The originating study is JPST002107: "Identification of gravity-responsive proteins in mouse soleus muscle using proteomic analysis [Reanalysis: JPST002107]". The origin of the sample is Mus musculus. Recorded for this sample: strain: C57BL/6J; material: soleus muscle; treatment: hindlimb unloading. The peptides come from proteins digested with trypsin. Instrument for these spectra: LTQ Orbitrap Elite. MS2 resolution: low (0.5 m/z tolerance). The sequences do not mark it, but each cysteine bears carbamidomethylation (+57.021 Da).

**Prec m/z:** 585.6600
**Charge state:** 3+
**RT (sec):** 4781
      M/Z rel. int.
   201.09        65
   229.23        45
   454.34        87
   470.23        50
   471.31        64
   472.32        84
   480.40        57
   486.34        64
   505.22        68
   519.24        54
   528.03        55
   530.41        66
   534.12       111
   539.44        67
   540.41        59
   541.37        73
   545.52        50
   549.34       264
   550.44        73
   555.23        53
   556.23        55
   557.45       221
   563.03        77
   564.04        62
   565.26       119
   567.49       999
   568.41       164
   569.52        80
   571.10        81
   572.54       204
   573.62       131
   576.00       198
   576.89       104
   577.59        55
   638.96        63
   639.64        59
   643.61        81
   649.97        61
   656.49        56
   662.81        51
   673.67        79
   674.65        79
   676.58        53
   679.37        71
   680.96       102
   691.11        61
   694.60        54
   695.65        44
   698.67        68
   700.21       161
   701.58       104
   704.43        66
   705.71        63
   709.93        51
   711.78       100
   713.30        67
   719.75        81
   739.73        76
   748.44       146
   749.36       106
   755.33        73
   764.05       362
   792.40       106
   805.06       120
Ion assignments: 572.54 [y(5)]; 701.58 [y(6) +E]; 565.26 [y(10)^2]; 643.61 [y(11)^2 +R]; 700.21 [y(12)^2 +L]; 764.05 [y(13)^2 +Q]; 229.23 [b(2) +DL]; 470.23 [b(4) +QL]; 656.49 [b(11)^2]; 748.44 [b(13)^2 +LA]; 805.06 [b(14)^2 +L]; 201.09 [a(2)]
First choice: DLQLRLDEAEQLALK [99%]
Mods: none | Chemical formula: C76H131N21O26 | Calculated monoisotopic mass: 1753.9574 Da | From protein: Myosin-2 (Myh2, G3UW82) | Position in protein: 1799-1813 | Organism: Mus musculus | Measured neutral mass: 1753.958 Da | Order not fixed by the main ion series: D1-L2, L6-A9, L12-A13